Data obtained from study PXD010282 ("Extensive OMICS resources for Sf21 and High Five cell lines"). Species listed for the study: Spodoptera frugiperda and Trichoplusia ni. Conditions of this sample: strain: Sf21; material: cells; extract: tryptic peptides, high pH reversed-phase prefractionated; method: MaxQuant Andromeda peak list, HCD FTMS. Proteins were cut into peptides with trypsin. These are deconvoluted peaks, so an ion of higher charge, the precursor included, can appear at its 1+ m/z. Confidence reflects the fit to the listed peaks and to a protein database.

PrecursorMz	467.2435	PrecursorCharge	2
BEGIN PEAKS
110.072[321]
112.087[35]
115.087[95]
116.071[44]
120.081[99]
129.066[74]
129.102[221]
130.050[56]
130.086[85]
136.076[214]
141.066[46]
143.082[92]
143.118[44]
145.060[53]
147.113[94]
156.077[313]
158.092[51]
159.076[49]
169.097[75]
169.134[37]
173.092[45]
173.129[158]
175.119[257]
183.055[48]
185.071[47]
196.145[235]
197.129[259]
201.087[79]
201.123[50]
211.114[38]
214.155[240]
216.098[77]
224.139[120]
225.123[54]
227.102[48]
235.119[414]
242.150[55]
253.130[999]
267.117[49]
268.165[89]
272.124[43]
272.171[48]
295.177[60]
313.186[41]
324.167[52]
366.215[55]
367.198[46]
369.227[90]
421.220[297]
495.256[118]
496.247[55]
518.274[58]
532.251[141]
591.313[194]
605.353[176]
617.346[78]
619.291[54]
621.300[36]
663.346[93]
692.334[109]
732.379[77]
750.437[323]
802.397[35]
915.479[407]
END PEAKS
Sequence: QLAAEPAPH
Est. probability: 0.99
Chemical formula: C41H64N12O13 | Intensity explained: 45% | Backbone bonds with an ion: 6 of 8 | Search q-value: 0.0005 | Measured neutral mass: 932.472 Da | Peptide ends: one end was not made by the enzyme | Order not fixed by the main ion series: Q1-L2, A4-E5
Explained peaks:
110.072: imm H
156.077: y(1)
211.114: y(4)^2
214.155: a(2)
224.139: b(2)-H2O
225.123: b(2)-NH3
235.119: y(2)-H2O
242.150: b(2)
253.130: y(2)
272.124: int(AAE)
295.177: b(3)-H2O
313.186: b(3)
324.167: y(3)
366.215: b(4)-H2O
367.198: b(4)-NH3
421.220: y(4)
495.256: b(5)-H2O
532.251: y(5)-H2O
621.300: y(6)
663.346: b(7)-H2O
692.334: y(7)